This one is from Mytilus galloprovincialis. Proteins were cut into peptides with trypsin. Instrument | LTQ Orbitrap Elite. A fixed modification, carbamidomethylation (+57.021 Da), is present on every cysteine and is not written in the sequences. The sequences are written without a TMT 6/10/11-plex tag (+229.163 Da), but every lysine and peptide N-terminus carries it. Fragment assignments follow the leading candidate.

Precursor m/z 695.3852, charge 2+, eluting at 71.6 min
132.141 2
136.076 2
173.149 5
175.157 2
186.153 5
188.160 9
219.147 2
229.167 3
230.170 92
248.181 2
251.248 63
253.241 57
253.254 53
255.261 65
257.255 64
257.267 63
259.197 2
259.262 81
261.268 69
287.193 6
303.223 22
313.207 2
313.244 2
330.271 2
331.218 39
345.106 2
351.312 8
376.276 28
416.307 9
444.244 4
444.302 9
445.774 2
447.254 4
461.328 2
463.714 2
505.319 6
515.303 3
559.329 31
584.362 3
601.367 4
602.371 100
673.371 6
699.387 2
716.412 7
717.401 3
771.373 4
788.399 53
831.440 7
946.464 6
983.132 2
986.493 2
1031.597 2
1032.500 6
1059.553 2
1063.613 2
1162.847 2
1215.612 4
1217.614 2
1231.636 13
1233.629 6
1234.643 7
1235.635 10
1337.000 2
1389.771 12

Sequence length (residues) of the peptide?
It has 8 residues.

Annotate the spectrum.
  602.37 y3
  230.17 whole tag
  788.40 b5
  331.22 b1
  559.33 b3
  376.28 y1
  303.22 a1
  1389.77 prec
  444.30 b2
  416.31 a2
  831.44 y5
  673.37 b4
  505.32 y2
  946.46 y6
  771.37 b5-NH3
  717.40 y4
  584.36 y3-H2O
  345.11 int. DND
  699.39 y4-H2O
  1059.55 y7

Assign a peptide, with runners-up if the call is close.
TIDNDPEK (prob. 0.99)

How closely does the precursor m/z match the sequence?
We calculate m/z 695.3849, so the error is +0.4 ppm.